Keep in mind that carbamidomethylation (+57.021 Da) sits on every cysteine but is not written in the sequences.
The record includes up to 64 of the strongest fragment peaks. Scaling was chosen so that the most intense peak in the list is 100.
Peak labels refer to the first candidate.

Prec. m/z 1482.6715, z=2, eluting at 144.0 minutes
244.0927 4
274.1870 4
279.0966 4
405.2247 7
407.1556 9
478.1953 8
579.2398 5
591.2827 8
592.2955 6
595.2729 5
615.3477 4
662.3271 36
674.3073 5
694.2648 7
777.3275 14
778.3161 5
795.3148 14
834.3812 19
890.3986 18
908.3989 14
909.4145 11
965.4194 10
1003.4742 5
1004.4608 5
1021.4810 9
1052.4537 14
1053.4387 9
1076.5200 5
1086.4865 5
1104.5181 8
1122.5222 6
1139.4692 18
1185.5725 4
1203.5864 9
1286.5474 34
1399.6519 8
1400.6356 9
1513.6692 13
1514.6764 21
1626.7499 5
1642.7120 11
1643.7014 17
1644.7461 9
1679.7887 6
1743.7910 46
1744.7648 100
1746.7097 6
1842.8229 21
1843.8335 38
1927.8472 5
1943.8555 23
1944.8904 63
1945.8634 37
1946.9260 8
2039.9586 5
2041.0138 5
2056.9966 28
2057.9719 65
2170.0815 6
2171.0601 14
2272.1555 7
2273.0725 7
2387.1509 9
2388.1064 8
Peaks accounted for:
274.1870 → y2 +VR
405.2247 → y3 +M
591.2827 → y5 +GE
662.3271 → y6 +A
834.3812 → y8 +GD
965.4194 → y9 +M
1052.4537 → y10 +S
1139.4692 → y11 +S
1286.5474 → y12 +F
1399.6519 → y13 +I
1513.6692 → y14 +N
1642.7120 → y15 +E
1743.7910 → y16 +T
1842.8229 → y17 +V
1943.8555 → y18 +T
2056.9966 → y19 +L
2170.0815 → y20 +I
279.0966 → b2 +YD
407.1556 → b3 +Q
478.1953 → b4 +A
579.2398 → b5 +T
694.2648 → b6 +D
795.3148 → b7 +T
908.3989 → b8 +I
1021.4810 → b9 +L
1122.5222 → b10 +T
2039.9586 → y19-NH3
1076.5200 → y20-H2O^2
890.3986 → b8-H2O
1003.4742 → b9-H2O
1004.4608 → b9-NH3
1104.5181 → b10-H2O
1203.5864 → b11-H2O
244.0927 → internal-DQ
1514.6764 → y14 isotope
1643.7014 → y15 isotope
1843.8335 → y17 isotope
First choice: YDQATDTILTVTENIFSSMGDAGEMVR, near certain
Calculated monoisotopic mass: 2963.3529 Da; Precursor mass error: -8.2 ppm; Bonds covered: 22 of 26; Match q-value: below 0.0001; Residues whose order the peaks leave open: Y1-D2, G20-D21, G23-E24, V26-R27

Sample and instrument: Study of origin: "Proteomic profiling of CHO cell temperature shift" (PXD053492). Species: Cricetulus griseus. Experimental condition: strain: CHO-K1 (monoclonal antibody producing); material: cells; medium: SFM-II; treatment: temperature shift to 31 °C. Proteins were proteolysed with trypsin. These are HCD spectra acquired on Orbitrap Eclipse.